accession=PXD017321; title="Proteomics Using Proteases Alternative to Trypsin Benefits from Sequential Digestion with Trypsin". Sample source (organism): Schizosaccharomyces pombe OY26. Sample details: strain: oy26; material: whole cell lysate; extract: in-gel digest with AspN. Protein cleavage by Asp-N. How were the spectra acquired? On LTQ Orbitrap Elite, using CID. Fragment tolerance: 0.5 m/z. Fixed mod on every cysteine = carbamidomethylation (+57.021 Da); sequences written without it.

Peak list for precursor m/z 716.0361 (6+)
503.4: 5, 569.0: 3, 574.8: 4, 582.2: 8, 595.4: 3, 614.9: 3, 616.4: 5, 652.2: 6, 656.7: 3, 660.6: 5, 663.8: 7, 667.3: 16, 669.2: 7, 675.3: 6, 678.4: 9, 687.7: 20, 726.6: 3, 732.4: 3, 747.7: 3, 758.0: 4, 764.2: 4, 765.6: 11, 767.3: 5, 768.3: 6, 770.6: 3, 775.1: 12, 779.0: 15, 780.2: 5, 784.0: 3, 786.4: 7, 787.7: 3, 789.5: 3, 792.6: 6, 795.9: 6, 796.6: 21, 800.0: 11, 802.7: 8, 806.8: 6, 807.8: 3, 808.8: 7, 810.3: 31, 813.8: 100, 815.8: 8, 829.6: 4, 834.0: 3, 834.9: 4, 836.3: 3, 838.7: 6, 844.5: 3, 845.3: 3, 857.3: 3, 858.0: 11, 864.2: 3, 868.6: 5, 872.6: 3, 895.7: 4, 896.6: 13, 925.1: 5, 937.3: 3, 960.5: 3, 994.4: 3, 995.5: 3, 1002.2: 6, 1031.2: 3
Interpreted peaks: y6 (687.7) | y20+++ (765.6)
Likeliest peptide: DLSSGHLLHHTLGTHDFEYQMEIAKKLTCAAVAIKRAE [good, 90%]
Modified residues: only the fixed ones
Molecular formula: C188H300N54O57S2
Calculated monoisotopic mass: 4290.1678 Da
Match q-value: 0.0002
Precursor neutral mass: 4290.173 Da